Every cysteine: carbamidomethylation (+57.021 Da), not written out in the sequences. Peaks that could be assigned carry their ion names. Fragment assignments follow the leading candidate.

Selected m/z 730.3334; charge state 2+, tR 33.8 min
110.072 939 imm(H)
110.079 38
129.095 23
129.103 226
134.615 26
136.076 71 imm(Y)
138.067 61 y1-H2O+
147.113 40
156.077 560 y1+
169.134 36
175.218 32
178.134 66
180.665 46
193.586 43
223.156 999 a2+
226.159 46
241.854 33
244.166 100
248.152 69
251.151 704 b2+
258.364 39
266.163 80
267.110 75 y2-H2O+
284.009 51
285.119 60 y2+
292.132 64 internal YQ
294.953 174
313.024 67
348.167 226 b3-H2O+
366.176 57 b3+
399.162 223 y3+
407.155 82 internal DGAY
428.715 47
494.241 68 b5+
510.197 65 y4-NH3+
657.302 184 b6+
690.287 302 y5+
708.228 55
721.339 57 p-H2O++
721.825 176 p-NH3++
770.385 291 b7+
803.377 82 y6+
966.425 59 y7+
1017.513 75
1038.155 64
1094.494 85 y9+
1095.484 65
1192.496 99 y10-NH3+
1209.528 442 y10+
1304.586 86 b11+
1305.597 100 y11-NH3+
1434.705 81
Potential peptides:
  HIDGAYIYQNEH, confident, 99%
PTMs: none
Monoisotopic mass: 1458.6528 Da
Error: -0.4 ppm
Source protein: Aldo-keto reductase family 1 member D1 (AKR1D1, P51857)
Stretches of unproven order: H1-I2, G4-A5, Y8-Q9

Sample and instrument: Sample from Homo sapiens. Ion dissociation was performed by HCD.